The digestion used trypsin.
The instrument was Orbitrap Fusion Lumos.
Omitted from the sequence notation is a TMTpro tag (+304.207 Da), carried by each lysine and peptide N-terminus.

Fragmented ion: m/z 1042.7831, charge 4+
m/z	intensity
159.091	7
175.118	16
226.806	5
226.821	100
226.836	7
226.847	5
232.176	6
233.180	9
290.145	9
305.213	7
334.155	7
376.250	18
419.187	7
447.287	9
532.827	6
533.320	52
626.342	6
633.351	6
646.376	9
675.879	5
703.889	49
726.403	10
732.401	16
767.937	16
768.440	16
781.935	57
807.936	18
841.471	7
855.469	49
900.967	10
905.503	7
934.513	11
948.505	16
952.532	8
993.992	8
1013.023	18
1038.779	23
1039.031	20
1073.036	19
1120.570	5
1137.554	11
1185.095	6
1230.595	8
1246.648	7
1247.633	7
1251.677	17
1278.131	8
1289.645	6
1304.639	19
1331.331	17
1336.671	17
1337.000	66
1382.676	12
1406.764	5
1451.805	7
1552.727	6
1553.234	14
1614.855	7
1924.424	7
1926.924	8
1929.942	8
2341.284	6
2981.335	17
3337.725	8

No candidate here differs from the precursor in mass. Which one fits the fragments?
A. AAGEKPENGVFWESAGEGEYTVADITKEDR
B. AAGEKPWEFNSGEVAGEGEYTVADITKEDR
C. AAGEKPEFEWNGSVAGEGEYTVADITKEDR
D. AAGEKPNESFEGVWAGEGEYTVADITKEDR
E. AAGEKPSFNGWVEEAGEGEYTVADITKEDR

AAGEKPENGVFWESAGEGEYTVADITKEDR (A).

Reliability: 99%
Peak assignments: 159.091 [Imm-W] | 175.118 [y1] | 290.145 [y2] | 305.213 [tag ion] | 376.250 [b1] | 419.187 [y3] | 447.287 [b2] | 533.320 [y6(2+)] | 626.342 [y8(2+)] | 633.351 [b4] | 646.376 [b7(2+)] | 675.879 [y9(2+)] | 726.403 [y10(2+)] | 807.936 [y11(2+)] | 900.967 [y13(2+)] | 934.513 [y5-H2O] | 952.532 [y5] | 993.992 [y15(2+)] | 1073.036 [y17(2+)] | 1137.554 [y18(2+)] | 1230.595 [y19(2+)] | 1251.677 [y8] | 1451.805 [y10] | 1614.855 [y11] | 1929.942 [y14]